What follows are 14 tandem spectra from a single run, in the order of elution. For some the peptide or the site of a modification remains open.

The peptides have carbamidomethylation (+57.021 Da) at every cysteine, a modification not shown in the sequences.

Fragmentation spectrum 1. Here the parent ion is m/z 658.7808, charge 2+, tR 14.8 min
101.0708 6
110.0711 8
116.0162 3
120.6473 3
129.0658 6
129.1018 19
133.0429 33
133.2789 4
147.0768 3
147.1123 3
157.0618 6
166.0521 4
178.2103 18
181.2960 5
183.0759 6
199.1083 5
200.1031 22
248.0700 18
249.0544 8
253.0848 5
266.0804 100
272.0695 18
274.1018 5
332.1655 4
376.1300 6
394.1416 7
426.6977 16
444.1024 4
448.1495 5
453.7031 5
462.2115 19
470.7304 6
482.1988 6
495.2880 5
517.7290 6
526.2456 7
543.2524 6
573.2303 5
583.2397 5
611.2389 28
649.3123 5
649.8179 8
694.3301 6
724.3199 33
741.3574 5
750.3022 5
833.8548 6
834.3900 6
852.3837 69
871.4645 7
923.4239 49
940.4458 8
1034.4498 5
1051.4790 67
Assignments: 101.0708 is immonium Q; 110.0711 is immonium H; 133.0429 is immonium C(cam); 200.1031 is int(QA); 248.0700 is y2-H2O; 266.0804 is y2; 274.1018 is b3; 376.1300 is y3-H2O; 394.1416 is y3; 426.6977 is b8++; 448.1495 is y4-NH3; 453.7031 is b9-NH3++; 462.2115 is b9++; 482.1988 is b5; 517.7290 is b10-NH3++; 526.2456 is b10++; 583.2397 is a6; 611.2389 is b6; 724.3199 is b7; 834.3900 is b8-H2O; 852.3837 is b8; 923.4239 is b9; 1034.4498 is b10-NH3; 1051.4790 is b10
Peptide call: SGEAHELQAQCS, very high, 99%
Elemental formula: C51H81N17O22S | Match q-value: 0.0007

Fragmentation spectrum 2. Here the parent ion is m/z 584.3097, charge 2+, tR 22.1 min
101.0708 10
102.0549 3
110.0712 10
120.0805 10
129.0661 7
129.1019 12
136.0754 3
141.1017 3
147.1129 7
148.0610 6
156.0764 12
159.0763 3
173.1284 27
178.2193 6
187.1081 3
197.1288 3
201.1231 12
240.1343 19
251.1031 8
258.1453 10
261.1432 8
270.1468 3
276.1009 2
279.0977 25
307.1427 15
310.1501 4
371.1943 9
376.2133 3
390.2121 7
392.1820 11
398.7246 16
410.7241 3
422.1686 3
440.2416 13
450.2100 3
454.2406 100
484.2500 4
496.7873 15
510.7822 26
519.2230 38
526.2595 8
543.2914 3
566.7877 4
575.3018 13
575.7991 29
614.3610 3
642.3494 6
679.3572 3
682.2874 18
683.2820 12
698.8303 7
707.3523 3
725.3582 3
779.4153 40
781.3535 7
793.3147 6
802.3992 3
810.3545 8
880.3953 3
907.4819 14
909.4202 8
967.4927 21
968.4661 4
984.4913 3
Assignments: 101.0708 is immonium Q; 102.0549 is immonium E; 110.0712 is immonium H; 148.0610 is y1; 173.1284 is a2; 201.1231 is b2; 240.1343 is b3-H2O; 258.1453 is b3; 261.1432 is y2; 371.1943 is y3-H2O; 390.2121 is b7++; 454.2406 is b8++; 484.2500 is y8++; 510.7822 is b9++; 526.2595 is y4; 543.2914 is b5; 575.3018 is prec-H2O++; 575.7991 is prec-NH3++; 614.3610 is a6; 642.3494 is b6; 779.4153 is b7; 907.4819 is b8; 967.4927 is y8
Peptide call: SLGERVHQLE, very high, 99%
Elemental formula: C49H82N16O17 | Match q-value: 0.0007

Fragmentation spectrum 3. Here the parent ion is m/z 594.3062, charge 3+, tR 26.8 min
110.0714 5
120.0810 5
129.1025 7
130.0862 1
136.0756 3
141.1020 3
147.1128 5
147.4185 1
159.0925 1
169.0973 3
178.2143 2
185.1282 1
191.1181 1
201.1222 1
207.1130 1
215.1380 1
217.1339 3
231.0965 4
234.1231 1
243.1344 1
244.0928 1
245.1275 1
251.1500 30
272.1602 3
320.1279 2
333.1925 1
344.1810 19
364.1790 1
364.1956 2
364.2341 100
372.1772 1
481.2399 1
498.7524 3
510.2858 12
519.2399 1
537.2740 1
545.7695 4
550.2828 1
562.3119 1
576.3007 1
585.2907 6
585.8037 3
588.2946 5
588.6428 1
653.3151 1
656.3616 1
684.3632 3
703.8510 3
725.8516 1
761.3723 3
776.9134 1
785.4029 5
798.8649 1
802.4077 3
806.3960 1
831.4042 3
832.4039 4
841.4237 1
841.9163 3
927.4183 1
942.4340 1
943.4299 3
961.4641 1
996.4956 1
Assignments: 129.1025 is y1-H2O; 130.0862 is y1-NH3; 136.0756 is immonium Y; 147.1128 is y1; 498.7524 is b9++; 585.2907 is b5; 588.2946 is prec-H2O+++; 656.3616 is a6; 684.3632 is b6; 785.4029 is b7; 996.4956 is b9
Peptide call: RLEGEVTPNSLSTSYK, moderate, 75% / something unlisted, very low, 25%

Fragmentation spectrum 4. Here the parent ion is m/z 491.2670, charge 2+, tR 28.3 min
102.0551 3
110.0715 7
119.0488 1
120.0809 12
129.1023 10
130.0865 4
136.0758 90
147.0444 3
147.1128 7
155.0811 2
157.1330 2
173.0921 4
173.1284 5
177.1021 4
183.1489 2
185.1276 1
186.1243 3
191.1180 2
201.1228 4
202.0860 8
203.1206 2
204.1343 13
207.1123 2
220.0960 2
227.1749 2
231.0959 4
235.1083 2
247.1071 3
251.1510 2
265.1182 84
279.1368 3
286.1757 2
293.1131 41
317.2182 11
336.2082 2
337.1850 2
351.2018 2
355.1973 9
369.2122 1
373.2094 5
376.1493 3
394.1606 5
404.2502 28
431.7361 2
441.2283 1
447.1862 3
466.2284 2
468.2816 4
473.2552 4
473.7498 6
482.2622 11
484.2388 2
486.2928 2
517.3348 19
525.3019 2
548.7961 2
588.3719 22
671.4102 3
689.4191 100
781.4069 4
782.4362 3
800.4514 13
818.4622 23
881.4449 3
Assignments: 102.0551 is immonium E; 129.1023 is y1-H2O; 130.0865 is y1-NH3; 136.0758 is immonium Y; 147.1128 is y1; 155.0811 is int(TA-H2O); 157.1330 is int(AI-CO); 173.0921 is int(TA); 173.1284 is int(IS-CO); 185.1276 is int(AI); 186.1243 is y2-H2O; 201.1228 is int(IS); 204.1343 is y2; 231.0959 is int(ET); 265.1182 is a2; 286.1757 is y6-NH3++; 293.1131 is b2; 317.2182 is y3; 336.2082 is y7-H2O++; 373.2094 is int(TAIS); 376.1493 is b3-H2O; 394.1606 is b3; 404.2502 is y4; 447.1862 is b4-H2O; 482.2622 is prec-H2O++; 517.3348 is y5; 588.3719 is y6; 671.4102 is y7-H2O; 689.4191 is y7; 800.4514 is y8-H2O; 818.4622 is y8
Peptide call: YETAISLGK, very high, 99%
Elemental formula: C44H72N10O15 | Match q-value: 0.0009

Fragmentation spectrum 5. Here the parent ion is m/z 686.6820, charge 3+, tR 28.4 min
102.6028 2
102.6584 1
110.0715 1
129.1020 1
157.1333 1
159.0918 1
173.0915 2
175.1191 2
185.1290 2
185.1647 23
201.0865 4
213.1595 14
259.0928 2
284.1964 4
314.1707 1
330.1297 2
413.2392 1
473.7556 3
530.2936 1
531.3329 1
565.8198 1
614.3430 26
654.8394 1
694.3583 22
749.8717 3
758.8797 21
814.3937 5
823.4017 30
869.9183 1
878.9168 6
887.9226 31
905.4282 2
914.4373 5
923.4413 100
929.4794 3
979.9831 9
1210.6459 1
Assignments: 157.1333 is int(LA-CO); 173.0915 is int(AE-CO); 175.1191 is y1; 185.1290 is int(LA); 185.1647 is a2; 201.0865 is int(AE); 213.1595 is b2; 259.0928 is int(EE); 284.1964 is b3; 314.1707 is int(LAE); 330.1297 is int(AEE); 413.2392 is b4; 473.7556 is y8++; 530.2936 is y9++; 531.3329 is y4; 565.8198 is y10++; 614.3430 is y11++; 694.3583 is y12++; 749.8717 is y13-H2O++; 758.8797 is y13++; 814.3937 is y14-H2O++; 823.4017 is y14++; 878.9168 is y15-H2O++; 887.9226 is y15++; 914.4373 is y16-H2O++; 923.4413 is y16++; 929.4794 is y8-NH3; 979.9831 is y17++; 1210.6459 is y11-NH3
Peptide call: VLAEEECPALGTQERLSR, very high, 99%
Elemental formula: C85H144N26O31S | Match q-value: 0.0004

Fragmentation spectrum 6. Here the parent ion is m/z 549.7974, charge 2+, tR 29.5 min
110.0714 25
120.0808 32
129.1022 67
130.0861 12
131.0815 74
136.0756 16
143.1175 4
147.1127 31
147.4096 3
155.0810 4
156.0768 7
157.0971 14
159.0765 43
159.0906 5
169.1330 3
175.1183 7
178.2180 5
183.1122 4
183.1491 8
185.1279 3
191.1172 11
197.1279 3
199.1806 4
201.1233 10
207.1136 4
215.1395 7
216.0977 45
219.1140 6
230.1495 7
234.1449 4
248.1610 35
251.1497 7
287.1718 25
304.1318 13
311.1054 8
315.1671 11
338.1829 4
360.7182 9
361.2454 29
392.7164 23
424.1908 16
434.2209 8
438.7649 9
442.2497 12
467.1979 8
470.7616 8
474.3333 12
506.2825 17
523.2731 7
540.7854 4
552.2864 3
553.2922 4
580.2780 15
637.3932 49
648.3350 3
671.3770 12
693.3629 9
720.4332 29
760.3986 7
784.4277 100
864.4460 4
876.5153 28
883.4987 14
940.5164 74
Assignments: 129.1022 is y1-H2O; 130.0861 is y1-NH3; 131.0815 is a2; 136.0756 is immonium Y; 147.1127 is y1; 157.0971 is int(GV); 159.0765 is b2; 197.1279 is int(IT-H2O); 215.1395 is int(IT); 216.0977 is b3; 230.1495 is y2-H2O; 248.1610 is y2; 287.1718 is a4; 304.1318 is int(GVM(ox)); 311.1054 is int(M(ox)Y); 315.1671 is b4; 360.7182 is y6-CH4SO++; 361.2454 is y3; 392.7164 is y6++; 424.1908 is int(M(ox)YI); 438.7649 is y8-CH4SO++; 442.2497 is y7++; 467.1979 is int(GVM(ox)Y); 470.7616 is y8++; 474.3333 is y4; 506.2825 is y9++; 540.7854 is prec-H2O++; 637.3932 is y5; 720.4332 is y6-CH4SO; 784.4277 is y6; 876.5153 is y8-CH4SO; 883.4987 is y7; 940.5164 is y8
Peptide call: SAGVM(ox)YIITK, very high, 99%
Elemental formula: C49H83N11O15S | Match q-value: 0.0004

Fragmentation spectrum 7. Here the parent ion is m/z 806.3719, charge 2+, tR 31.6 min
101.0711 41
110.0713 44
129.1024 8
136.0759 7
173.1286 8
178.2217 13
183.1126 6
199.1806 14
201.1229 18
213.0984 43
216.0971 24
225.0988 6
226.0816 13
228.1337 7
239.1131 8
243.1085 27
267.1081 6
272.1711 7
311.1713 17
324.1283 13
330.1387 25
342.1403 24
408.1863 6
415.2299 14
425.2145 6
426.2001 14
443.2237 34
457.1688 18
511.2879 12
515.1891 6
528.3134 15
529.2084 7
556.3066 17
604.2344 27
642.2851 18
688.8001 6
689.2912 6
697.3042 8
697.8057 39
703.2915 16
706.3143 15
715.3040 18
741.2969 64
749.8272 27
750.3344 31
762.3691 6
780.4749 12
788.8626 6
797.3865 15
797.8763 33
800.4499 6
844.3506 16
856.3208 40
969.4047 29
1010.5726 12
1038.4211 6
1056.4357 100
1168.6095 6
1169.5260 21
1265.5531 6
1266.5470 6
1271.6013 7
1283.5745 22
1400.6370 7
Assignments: 101.0711 is immonium Q; 110.0713 is immonium H; 173.1286 is a2; 183.1126 is b2-H2O; 201.1229 is b2; 213.0984 is y2; 216.0971 is int(SQ); 228.1337 is int(NL); 239.1131 is int(EH-CO); 243.1085 is int(QN); 267.1081 is int(EH); 311.1713 is b3-H2O; 324.1283 is y3-H2O; 330.1387 is int(SQN); 342.1403 is y3; 415.2299 is a4; 425.2145 is b4-H2O; 426.2001 is b4-NH3; 443.2237 is b4; 457.1688 is y4; 515.1891 is int(DHFD); 528.3134 is a5; 529.2084 is int(HFDE); 556.3066 is b5; 604.2344 is y5; 642.2851 is y11++; 697.3042 is y12-H2O++; 697.8057 is y12-NH3++; 706.3143 is y12++; 741.2969 is y6; 749.8272 is y13++; 750.3344 is y13++ isotope; 856.3208 is y7; 969.4047 is y8; 1038.4211 is y9-H2O; 1056.4357 is y9; 1169.5260 is y10; 1265.5531 is y11-H2O; 1266.5470 is y11-NH3; 1283.5745 is y11
Peptide call: LSQNLSLDHFDEHG, very high, 99%
Elemental formula: C69H102N20O25 | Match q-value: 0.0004

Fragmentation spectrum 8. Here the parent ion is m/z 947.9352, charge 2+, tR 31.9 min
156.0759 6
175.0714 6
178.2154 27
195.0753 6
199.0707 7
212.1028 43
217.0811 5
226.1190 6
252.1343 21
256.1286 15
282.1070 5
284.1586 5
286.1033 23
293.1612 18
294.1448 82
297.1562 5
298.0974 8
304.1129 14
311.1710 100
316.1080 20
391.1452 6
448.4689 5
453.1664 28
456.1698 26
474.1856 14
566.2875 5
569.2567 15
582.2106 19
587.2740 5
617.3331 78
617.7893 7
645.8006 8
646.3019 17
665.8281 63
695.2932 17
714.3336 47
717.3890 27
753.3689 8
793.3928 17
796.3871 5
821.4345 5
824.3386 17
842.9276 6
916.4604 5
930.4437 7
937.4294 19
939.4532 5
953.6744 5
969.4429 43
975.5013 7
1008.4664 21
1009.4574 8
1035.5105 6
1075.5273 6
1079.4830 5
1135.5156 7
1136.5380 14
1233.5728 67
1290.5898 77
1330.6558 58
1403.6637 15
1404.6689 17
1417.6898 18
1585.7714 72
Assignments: 156.0759 is y1; 175.0714 is b2; 286.1033 is b3-H2O; 297.1562 is int(PQA); 298.0974 is y2-H2O; 304.1129 is b3; 316.1080 is y2; 391.1452 is b4; 453.1664 is y3; 474.1856 is b5-H2O; 582.2106 is y4; 587.2740 is b6-H2O; 645.8006 is y11++; 695.2932 is y5; 796.3871 is y14++; 824.3386 is y6; 937.4294 is y7; 1008.4664 is y8; 1009.4574 is y8 isotope; 1233.5728 is y10; 1290.5898 is y11; 1403.6637 is y12; 1404.6689 is y12 isotope
Peptide call: SSESTLGPQALELEHCH, very high, 99%
Elemental formula: C78H123N23O30S | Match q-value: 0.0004

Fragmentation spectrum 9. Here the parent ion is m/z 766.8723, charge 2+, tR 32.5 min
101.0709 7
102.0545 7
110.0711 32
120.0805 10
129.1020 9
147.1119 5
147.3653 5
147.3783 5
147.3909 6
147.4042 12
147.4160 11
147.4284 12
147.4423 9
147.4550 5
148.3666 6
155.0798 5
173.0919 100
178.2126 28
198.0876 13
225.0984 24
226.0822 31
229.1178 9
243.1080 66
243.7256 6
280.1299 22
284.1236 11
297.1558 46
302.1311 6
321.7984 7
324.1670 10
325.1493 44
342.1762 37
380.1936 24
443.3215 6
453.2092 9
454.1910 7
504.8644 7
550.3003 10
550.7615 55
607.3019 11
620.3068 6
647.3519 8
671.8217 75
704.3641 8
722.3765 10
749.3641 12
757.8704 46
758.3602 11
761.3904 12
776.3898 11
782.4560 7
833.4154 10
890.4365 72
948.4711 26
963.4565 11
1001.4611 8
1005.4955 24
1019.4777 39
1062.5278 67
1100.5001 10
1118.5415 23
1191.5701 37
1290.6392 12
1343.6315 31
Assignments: 101.0709 is a1; 102.0545 is immonium E; 110.0711 is immonium H; 155.0798 is y2-H2O; 173.0919 is y2; 225.0984 is b2-H2O; 226.0822 is b2-NH3; 229.1178 is int(VE); 243.1080 is b2; 284.1236 is y3-H2O; 302.1311 is y3; 324.1670 is b3-H2O; 325.1493 is b3-NH3; 342.1762 is b3; 380.1936 is int(HLE); 453.2092 is b4-H2O; 454.1910 is b4-NH3; 550.7615 is b11-H2O++; 607.3019 is b12-H2O++; 647.3519 is y6-H2O; 671.8217 is b13-H2O++; 704.3641 is y7-H2O; 722.3765 is y7; 757.8704 is prec-H2O++; 758.3602 is prec-NH3++; 833.4154 is y8-H2O; 948.4711 is y9; 963.4565 is b10-H2O; 1005.4955 is y10; 1062.5278 is y11; 1100.5001 is b11-H2O; 1118.5415 is b11; 1191.5701 is y12; 1290.6392 is y13; 1343.6315 is b13-NH3
Peptide call: QNVEGGPEGLHLEPG, very high, 99%
Elemental formula: C65H101N19O24 | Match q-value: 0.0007

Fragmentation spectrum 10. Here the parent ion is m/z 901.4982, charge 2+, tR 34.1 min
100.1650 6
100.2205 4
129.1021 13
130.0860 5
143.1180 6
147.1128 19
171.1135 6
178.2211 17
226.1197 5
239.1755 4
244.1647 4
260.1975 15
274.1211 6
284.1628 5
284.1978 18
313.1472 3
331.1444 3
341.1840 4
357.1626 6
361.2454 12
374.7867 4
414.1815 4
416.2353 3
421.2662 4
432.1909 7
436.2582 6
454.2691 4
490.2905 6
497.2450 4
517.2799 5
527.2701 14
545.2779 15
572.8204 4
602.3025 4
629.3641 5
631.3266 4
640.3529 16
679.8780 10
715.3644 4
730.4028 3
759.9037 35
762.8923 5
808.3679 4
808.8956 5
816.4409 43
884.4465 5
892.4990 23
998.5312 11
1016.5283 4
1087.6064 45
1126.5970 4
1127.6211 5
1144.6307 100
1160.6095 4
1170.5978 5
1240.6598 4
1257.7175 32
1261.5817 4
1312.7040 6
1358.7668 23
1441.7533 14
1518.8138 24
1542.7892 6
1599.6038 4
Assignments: 129.1021 is y1-H2O; 130.0860 is y1-NH3; 143.1180 is a2; 147.1128 is y1; 171.1135 is b2; 226.1197 is int(GPA); 260.1975 is y2; 274.1211 is int(IC); 284.1978 is b3; 313.1472 is int(GPAS); 361.2454 is y3; 432.1909 is int(CTIG); 490.2905 is y4; 517.2799 is a5; 527.2701 is b5-H2O; 545.2779 is b5; 572.8204 is y11++; 629.3641 is y12++; 640.3529 is b6-H2O; 679.8780 is y13++; 759.9037 is y14++; 762.8923 is b15-H2O++; 816.4409 is y15++; 892.4990 is prec-H2O++; 1087.6064 is y10; 1126.5970 is b11; 1127.6211 is y11-NH3; 1144.6307 is y11; 1257.7175 is y12; 1312.7040 is b13; 1358.7668 is y13; 1441.7533 is b14; 1518.8138 is y14; 1542.7892 is b15
Peptide call: GIICTIGPASRSVETLK, very high, 99%
Elemental formula: C77H136N22O25S | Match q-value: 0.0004

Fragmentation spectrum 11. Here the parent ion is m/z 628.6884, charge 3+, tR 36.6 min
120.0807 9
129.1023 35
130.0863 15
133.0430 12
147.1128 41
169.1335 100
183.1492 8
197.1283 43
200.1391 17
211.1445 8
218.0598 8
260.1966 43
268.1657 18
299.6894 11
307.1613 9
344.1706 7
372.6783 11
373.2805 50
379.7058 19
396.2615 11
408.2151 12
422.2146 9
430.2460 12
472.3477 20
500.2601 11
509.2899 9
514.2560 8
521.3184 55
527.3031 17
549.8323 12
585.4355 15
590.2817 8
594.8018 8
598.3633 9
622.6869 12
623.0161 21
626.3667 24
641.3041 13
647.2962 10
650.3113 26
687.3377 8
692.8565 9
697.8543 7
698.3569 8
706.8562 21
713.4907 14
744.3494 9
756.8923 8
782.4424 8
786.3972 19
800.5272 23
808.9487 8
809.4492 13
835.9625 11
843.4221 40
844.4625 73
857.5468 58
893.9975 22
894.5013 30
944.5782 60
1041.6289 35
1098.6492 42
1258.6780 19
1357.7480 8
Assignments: 129.1023 is y1-H2O; 130.0863 is y1-NH3; 133.0430 is immonium C(cam); 147.1128 is y1; 169.1335 is a2; 197.1283 is b2; 200.1391 is int(AK); 218.0598 is int(CG); 260.1966 is y2; 268.1657 is b3; 373.2805 is y3; 396.2615 is b4; 422.2146 is b8++; 430.2460 is int(VAKM); 472.3477 is y4; 509.2899 is b5-H2O; 514.2560 is b10++; 521.3184 is y10++; 527.3031 is b5; 549.8323 is y11++; 585.4355 is y5; 622.6869 is prec-H2O+++; 623.0161 is prec-NH3+++; 626.3667 is b6; 641.3041 is b13-H2O++; 650.3113 is b13++; 697.8543 is b14-H2O++; 698.3569 is b14-H2O++ isotope; 706.8562 is b14++; 713.4907 is y6; 786.3972 is b7; 800.5272 is y7; 808.9487 is y15++; 809.4492 is y15++ isotope; 843.4221 is b8; 844.4625 is y16++; 857.5468 is y8; 893.9975 is y17++; 894.5013 is y17++ isotope; 944.5782 is y9; 1041.6289 is y10; 1098.6492 is y11; 1258.6780 is y12; 1357.7480 is y13
Peptide call: PVAKMVCGPSGSQLVLLK, very high, 99%
Elemental formula: C83H146N22O23S2 | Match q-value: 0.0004

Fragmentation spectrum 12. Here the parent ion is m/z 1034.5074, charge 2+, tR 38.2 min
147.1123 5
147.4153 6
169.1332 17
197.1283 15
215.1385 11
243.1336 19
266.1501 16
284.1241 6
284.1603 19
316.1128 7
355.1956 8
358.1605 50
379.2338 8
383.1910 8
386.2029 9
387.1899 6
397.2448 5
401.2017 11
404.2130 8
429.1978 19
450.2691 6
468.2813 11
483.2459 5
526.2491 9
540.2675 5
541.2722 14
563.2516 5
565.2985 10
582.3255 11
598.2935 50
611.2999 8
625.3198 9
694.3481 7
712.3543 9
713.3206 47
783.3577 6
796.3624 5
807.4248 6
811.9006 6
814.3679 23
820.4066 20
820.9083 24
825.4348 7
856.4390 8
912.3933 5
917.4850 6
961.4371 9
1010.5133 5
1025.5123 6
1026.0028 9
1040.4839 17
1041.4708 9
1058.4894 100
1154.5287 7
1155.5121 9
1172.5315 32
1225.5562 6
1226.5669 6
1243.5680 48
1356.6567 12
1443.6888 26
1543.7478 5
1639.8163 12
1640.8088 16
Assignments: 147.1123 is y1; 169.1332 is int(PV-CO); 197.1283 is int(PV); 215.1385 is a2; 243.1336 is b2; 266.1501 is int(PVS-H2O); 284.1241 is int(DAP); 284.1603 is int(PVS); 316.1128 is int(EDA); 355.1956 is int(APVS); 358.1605 is b3; 383.1910 is int(DAPV); 386.2029 is y3-H2O; 387.1899 is y3-NH3; 397.2448 is int(PVSI); 401.2017 is a4; 404.2130 is y3; 429.1978 is b4; 468.2813 is int(PVSIA); 526.2491 is b5; 541.2722 is y4; 582.3255 is int(PVSIAN); 598.2935 is y5; 625.3198 is b6; 712.3543 is b7; 713.3206 is y6; 796.3624 is y7-H2O; 807.4248 is b8-H2O; 811.9006 is y15-NH3++; 814.3679 is y7; 820.4066 is y15++; 820.9083 is y15++ isotope; 825.4348 is b8; 961.4371 is y8; 1010.5133 is b10; 1040.4839 is y9-H2O; 1041.4708 is y9-NH3; 1058.4894 is y9; 1154.5287 is y10-H2O; 1155.5121 is y10-NH3; 1172.5315 is y10; 1225.5562 is y11-H2O; 1226.5669 is y11-H2O isotope; 1243.5680 is y11; 1356.6567 is y12; 1443.6888 is y13; 1639.8163 is y15; 1640.8088 is y15 isotope
Peptide call: LEDAPVSIANPFTN(deam)GHQEK, very high, 99%
Elemental formula: C90H138N24O32 | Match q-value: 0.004

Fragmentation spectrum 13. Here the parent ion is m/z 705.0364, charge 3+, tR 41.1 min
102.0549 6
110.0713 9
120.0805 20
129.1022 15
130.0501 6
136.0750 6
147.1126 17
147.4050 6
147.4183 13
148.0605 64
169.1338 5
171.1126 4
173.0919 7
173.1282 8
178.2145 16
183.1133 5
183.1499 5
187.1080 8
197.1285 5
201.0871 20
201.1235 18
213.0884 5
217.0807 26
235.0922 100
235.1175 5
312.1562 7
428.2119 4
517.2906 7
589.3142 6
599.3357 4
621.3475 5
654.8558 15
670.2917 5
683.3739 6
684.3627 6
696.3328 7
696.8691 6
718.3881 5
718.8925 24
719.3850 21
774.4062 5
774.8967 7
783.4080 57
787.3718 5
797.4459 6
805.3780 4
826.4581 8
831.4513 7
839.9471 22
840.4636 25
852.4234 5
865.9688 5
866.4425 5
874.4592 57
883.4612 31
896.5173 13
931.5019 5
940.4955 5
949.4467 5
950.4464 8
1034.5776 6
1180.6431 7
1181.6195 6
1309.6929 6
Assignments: 102.0549 is immonium E; 110.0713 is immonium H; 120.0805 is immonium F; 130.0501 is y1-H2O; 148.0605 is y1; 173.0919 is a2; 173.1282 is int(LS-CO); 183.1133 is int(LS-H2O); 201.0871 is b2; 201.1235 is int(LS); 217.0807 is y2-H2O; 235.0922 is y2; 428.2119 is b4; 517.2906 is b9++; 654.8558 is b11++; 684.3627 is b6; 718.8925 is b12++; 719.3850 is b12++ isotope; 774.4062 is b13-H2O++; 774.8967 is b13-NH3++; 783.4080 is b13++; 787.3718 is y7-H2O; 797.4459 is b7; 839.9471 is b14++; 874.4592 is b15-H2O++; 883.4612 is b15++; 896.5173 is b8; 931.5019 is b16-NH3++; 1180.6431 is b10
Peptide call: AELNKQIVHFQQELSLSE, very high, 99%
Elemental formula: C93H149N25O31 | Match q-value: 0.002

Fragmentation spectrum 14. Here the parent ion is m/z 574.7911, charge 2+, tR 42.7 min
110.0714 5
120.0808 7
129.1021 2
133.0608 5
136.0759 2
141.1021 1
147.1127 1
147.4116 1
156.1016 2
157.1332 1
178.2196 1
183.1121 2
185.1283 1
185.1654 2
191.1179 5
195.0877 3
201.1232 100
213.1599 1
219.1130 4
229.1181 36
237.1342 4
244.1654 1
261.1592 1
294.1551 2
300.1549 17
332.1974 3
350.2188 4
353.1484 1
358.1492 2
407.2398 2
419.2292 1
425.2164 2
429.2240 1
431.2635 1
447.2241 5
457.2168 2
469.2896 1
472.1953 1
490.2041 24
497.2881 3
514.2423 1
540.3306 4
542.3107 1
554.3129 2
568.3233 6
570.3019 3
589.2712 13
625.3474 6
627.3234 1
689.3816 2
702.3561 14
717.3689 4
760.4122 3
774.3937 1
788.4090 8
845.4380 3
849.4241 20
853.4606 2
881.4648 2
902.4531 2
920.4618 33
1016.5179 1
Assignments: 110.0714 is immonium H; 120.0808 is immonium F; 133.0608 is y2; 136.0759 is immonium Y; 157.1332 is int(IA-CO); 185.1283 is int(IA); 185.1654 is int(IV-CO); 191.1179 is int(AF-CO); 195.0877 is int(HG); 201.1232 is a2; 213.1599 is int(IV); 219.1130 is int(AF); 229.1181 is b2; 237.1342 is int(VH); 261.1592 is int(FI); 294.1551 is int(VHG); 300.1549 is b3; 332.1974 is int(IAF); 350.2188 is int(IVH); 353.1484 is y4; 358.1492 is int(HGY); 407.2398 is int(IVHG); 419.2292 is a4; 425.2164 is y8++; 431.2635 is int(AFIV); 447.2241 is b4; 457.2168 is int(VHGY); 490.2041 is y5; 497.2881 is int(FIVH); 589.2712 is y6; 702.3561 is y7; 849.4241 is y8; 853.4606 is b8; 920.4618 is y9; 1016.5179 is b9
Peptide call: DIAFIVHGYGG, very high, 99%
Elemental formula: C54H77N13O15 | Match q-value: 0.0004

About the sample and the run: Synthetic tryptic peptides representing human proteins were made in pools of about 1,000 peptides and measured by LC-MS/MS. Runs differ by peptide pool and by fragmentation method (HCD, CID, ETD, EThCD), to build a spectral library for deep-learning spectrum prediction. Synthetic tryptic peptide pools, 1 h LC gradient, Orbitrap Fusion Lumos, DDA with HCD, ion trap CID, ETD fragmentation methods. Sample details: run type: standard; material: synthetic tryptic peptide pool. Precursor fragmentation: HCD. Material: synthetic peptides.